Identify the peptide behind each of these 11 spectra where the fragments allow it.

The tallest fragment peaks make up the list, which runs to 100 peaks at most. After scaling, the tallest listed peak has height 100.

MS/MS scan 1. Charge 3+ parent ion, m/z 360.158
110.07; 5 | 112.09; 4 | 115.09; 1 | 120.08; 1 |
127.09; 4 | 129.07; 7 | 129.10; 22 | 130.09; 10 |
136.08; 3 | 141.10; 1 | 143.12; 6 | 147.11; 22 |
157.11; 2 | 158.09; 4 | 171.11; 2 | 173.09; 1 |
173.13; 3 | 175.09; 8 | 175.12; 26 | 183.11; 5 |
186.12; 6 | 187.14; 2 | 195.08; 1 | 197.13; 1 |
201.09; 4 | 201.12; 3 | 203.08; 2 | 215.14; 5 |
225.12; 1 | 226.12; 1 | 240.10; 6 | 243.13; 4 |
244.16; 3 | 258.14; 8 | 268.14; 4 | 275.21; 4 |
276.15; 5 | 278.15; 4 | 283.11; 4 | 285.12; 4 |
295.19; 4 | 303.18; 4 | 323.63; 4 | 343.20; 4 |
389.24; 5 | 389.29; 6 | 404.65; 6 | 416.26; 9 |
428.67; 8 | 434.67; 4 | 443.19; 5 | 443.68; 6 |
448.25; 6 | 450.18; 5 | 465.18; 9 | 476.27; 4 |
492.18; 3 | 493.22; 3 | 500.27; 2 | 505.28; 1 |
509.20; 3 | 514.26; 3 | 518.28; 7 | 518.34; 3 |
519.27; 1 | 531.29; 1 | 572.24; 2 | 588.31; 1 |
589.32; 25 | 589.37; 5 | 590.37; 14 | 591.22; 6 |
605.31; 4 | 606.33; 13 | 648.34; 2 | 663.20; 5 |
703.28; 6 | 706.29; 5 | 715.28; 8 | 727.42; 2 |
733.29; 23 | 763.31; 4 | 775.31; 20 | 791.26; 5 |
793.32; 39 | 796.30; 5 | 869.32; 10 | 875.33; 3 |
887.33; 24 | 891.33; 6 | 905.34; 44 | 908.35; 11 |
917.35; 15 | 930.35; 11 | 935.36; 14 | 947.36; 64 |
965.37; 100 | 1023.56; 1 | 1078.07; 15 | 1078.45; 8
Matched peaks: 175.12: y1, 303.18: y2, 416.26: y3, 285.12: y4++, 706.29: y5, 793.32: y6, 908.35: y7, 965.37: y8, 171.11: b2, 663.20: b6, 157.11: y1-H2O, 158.09: y1-NH3, 775.31: y6-H2O, 891.33: y7-NH3, 947.36: y8-H2O, 887.33: b8-NH3, 443.68: b8-H2O++, 143.12: a2, 258.14: a3, 1078.45: p, 110.07: immonium H, 112.09: immonium R-NH3
Potential peptides:
  LGDSHDLQR with a calcium ion in place of two protons (+37.947 Da) (unlocalised) [probable]
Taxon: Homo sapiens

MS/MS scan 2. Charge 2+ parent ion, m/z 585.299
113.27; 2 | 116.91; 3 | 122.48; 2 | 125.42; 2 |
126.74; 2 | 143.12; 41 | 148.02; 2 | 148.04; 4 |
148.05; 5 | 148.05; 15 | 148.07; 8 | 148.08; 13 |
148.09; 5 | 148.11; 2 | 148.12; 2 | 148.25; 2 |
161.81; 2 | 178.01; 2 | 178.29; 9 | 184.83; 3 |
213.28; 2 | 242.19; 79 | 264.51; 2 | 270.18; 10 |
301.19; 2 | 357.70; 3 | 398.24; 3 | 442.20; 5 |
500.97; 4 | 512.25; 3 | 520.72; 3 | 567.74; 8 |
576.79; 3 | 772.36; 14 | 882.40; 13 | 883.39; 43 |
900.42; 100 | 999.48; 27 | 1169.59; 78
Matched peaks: 772.36: y7, 900.42: y8, 999.48: y9, 270.18: b2, 398.24: b3, 512.25: b9++, 882.40: y8-H2O, 883.39: y8-NH3, 442.20: y8-NH3++, 143.12: a1, 242.19: a2, 576.79: p-NH3++, 1169.59: p
Potential peptides:
  [Carbamidomethyl]-LVQEQGSHSK [outside chance]

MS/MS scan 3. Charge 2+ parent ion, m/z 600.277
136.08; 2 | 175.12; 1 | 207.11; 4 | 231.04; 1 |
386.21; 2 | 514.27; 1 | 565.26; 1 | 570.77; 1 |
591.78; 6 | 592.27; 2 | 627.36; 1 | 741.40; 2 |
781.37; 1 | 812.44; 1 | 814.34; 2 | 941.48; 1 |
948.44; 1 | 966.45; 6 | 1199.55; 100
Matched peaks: 175.12: y1, 386.21: y3, 514.27: y4, 627.36: y5, 741.40: y6, 812.44: y7, 941.48: y8, 814.34: b7, 1199.55: p
Potential peptides:
  M[Oxidation]E[Dehydrated]EANIQPNR [uncertain]

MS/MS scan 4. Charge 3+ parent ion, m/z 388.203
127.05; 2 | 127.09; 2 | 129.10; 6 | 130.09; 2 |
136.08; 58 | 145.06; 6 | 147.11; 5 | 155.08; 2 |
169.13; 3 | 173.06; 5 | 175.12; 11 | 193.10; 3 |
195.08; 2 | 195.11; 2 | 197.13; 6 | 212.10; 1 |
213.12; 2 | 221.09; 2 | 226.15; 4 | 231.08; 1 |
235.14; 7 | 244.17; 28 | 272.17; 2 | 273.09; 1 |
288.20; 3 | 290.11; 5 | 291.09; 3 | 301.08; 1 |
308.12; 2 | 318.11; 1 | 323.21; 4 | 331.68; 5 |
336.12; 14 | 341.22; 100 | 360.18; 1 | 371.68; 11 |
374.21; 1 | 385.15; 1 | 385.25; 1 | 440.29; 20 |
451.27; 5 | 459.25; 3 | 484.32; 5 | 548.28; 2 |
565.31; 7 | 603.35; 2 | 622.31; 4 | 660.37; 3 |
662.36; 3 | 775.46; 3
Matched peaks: no assignments
Potential peptides: no confident match

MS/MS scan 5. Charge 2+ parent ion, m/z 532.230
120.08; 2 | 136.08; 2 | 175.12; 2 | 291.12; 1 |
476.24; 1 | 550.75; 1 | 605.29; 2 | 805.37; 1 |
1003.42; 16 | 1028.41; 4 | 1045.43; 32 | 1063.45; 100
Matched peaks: 175.12: y1, 476.24: y4, 605.29: y5, 805.37: y7, 1063.45: p
Potential peptides:
  EEAEEEATR [probable]
Formula: C41H66N12O21
Taxon: Homo sapiens

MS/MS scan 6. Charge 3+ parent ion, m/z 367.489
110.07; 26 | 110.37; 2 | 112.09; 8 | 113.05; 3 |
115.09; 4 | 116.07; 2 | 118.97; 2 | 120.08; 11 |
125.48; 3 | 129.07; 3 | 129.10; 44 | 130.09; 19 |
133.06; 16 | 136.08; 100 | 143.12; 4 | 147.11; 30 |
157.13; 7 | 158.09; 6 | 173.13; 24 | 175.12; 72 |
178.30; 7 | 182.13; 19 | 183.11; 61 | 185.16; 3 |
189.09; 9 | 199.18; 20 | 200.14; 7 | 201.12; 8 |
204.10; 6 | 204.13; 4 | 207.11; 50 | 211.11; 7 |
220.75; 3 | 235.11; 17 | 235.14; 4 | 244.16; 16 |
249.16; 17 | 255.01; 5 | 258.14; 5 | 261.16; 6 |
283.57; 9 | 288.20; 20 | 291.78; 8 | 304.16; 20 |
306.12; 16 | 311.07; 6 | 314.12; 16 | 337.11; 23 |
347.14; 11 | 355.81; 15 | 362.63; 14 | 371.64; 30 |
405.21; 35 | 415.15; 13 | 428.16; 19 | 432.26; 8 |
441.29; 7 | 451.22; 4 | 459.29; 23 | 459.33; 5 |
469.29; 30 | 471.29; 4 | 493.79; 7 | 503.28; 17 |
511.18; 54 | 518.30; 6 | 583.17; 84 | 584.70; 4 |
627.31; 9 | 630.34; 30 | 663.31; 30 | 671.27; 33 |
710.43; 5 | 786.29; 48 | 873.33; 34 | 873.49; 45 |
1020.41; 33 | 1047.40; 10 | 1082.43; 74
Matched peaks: 175.12: y1, 304.16: y2, 405.21: y3, 518.30: y4, 671.27: y5, 786.29: y6, 873.33: y7, 291.78: y7+++, 583.17: b5, 158.09: y1-NH3, 428.16: y7-H2O++, 211.11: b2-NH3, 200.14: a2, 112.09: immonium R-NH3
Potential peptides:
  QVSDDLTER with a calcium ion in place of two protons (+37.947 Da) (unlocalised) [probable]
Taxon: Homo sapiens

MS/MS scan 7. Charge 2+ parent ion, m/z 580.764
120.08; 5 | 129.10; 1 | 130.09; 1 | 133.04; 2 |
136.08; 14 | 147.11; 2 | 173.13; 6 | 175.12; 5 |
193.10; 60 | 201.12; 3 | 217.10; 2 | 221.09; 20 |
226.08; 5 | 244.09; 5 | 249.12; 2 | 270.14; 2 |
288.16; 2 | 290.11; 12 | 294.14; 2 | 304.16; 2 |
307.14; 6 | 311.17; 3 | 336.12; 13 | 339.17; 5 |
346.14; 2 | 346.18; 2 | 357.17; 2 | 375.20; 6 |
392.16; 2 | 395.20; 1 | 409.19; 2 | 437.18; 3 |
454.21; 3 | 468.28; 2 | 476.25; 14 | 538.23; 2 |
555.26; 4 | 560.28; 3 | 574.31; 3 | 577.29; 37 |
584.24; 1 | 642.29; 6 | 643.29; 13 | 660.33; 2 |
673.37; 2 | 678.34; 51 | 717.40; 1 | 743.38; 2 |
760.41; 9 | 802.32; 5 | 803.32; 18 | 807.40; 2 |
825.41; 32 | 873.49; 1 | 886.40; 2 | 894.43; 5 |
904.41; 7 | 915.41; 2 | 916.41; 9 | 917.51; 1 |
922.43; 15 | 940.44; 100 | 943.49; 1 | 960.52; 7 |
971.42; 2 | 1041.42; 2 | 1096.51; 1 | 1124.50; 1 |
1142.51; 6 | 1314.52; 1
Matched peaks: 175.12: y1, 304.16: y2, 375.20: y3, 476.25: y4, 577.29: y5, 678.34: y6, 825.41: y7, 940.44: y8, 221.09: b2, 336.12: b3, 584.24: b5, 660.33: y6-H2O, 807.40: y7-H2O, 922.43: y8-H2O, 193.10: a2, 249.12: int. FT, 120.08: immonium F, 136.08: immonium Y
Potential peptides:
  GYN[Deamidated]FTTTAER [secure]
Formula: C50H73N13O19
Taxon: Homo sapiens

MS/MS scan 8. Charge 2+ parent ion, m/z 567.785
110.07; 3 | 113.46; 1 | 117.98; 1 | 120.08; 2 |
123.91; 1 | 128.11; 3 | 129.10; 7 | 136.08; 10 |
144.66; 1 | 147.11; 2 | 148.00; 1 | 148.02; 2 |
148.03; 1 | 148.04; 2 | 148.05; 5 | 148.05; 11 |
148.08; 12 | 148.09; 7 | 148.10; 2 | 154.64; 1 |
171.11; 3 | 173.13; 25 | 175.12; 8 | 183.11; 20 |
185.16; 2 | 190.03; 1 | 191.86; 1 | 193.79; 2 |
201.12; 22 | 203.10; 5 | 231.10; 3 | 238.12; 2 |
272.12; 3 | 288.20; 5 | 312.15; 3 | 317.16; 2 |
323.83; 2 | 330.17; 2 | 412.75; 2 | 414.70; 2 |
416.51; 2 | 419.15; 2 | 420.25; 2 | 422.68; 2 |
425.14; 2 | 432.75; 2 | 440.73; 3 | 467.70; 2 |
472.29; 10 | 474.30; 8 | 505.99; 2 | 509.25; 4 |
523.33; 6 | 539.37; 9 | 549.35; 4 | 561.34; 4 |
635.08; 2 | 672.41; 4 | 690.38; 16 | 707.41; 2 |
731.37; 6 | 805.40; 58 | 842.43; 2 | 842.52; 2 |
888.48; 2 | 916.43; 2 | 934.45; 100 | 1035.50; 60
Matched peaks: 175.12: y1, 288.20: y2, 474.30: y4, 561.34: y5, 690.38: y6, 805.40: y7, 934.45: y8, 1035.50: y9, 201.12: b2, 330.17: b3, 916.43: y8-H2O, 509.25: y9-H2O++, 183.11: b2-H2O, 312.15: b3-H2O, 173.13: a2, 203.10: int. TE-CO, 231.10: int. TE
Potential peptides:
  VTEDT[Formyl]SSVLR [probable]
Formula: C46H79N13O20
Taxon: Homo sapiens

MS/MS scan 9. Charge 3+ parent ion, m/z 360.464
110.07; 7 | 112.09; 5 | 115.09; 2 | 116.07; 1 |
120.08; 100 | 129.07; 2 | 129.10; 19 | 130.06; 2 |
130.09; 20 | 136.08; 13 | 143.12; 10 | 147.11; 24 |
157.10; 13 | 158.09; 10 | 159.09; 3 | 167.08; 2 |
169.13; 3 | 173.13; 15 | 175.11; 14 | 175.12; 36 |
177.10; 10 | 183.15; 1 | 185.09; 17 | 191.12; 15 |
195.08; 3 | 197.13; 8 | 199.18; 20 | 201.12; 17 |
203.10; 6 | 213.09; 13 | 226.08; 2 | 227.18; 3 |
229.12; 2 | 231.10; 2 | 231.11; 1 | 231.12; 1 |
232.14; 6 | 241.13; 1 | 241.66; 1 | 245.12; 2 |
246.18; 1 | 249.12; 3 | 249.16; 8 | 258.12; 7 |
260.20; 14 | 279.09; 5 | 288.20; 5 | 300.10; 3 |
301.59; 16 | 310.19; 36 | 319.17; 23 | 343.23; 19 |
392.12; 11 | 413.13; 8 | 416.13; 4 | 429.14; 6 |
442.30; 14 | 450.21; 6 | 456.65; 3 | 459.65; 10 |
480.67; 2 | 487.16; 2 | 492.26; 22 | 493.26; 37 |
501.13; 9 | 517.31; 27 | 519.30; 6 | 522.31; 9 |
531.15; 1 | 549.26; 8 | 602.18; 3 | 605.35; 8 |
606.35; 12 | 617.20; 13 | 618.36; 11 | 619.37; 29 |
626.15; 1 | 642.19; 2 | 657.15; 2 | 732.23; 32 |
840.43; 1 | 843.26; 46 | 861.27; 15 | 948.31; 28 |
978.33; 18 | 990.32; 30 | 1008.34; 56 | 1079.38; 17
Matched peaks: 175.12: y1, 232.14: y2, 319.17: y3, 450.21: y4, 732.23: y6, 861.27: y7, 1008.34: y8, 501.13: b4, 158.09: y1-NH3, 843.26: y7-H2O, 990.32: y8-H2O, 191.12: a2, 1079.38: p, 112.09: immonium R-NH3, 120.08: immonium F
Potential peptides:
  AFEDEMSGR and a calcium ion in place of two protons (+37.947 Da), position not fixed by the fragments [probable]
Taxon: Homo sapiens

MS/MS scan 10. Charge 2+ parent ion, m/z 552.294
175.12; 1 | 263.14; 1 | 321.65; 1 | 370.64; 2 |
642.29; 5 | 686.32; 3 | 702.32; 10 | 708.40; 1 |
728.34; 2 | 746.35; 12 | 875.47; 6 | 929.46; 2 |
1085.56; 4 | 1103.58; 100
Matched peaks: 175.12: y1, 875.47: y7, 929.46: b8, 1103.58: p
Potential peptides:
  IDRTESLNR [favoured]

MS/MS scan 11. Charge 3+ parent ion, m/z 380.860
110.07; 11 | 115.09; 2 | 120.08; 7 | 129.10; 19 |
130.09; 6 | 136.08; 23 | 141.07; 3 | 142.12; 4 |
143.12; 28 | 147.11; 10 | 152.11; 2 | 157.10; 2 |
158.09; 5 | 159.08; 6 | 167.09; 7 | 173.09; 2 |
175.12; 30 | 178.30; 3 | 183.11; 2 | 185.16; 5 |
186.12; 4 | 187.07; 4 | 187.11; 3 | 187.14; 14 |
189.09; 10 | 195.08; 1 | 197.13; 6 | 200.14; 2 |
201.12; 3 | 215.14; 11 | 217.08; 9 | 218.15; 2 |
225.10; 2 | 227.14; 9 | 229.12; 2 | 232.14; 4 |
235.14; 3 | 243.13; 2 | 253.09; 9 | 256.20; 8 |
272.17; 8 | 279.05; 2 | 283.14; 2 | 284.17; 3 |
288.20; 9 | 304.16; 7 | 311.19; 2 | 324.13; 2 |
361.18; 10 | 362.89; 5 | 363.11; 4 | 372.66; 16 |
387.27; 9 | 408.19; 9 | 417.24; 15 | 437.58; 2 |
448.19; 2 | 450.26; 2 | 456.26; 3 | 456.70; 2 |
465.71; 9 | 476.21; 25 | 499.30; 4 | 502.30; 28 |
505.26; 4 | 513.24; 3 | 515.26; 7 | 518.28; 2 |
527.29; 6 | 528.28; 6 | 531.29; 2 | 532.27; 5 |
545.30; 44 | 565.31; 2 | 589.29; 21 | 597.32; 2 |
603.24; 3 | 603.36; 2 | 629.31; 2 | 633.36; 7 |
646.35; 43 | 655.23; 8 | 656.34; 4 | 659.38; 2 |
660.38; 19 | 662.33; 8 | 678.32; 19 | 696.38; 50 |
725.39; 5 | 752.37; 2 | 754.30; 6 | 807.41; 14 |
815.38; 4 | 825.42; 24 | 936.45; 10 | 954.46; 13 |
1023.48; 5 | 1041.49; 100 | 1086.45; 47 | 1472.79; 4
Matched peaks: 175.12: y1, 288.20: y2, 387.27: y3, 502.30: y4, 696.38: y5, 825.42: y6, 954.46: y7, 1041.49: y8, 187.11: b2, 754.30: b6, 158.09: y1-NH3, 807.41: y6-H2O, 936.45: y7-H2O, 1023.48: y8-H2O, 110.07: immonium H
Potential peptides:
  VSEEH[Carbamidomethyl]DVLR [favoured]

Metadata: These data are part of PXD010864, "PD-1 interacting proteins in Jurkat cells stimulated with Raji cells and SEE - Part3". In terms of species, the sample is from Homo sapiens. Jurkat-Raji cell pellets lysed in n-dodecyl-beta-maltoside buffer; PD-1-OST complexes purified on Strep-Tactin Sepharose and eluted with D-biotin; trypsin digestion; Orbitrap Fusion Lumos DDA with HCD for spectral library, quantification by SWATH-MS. Enzymatic digestion was performed using trypsin. Data acquired on Orbitrap Fusion Lumos. Multiply charged fragments may be listed at their singly charged m/z, since the data were charge-deconvoluted.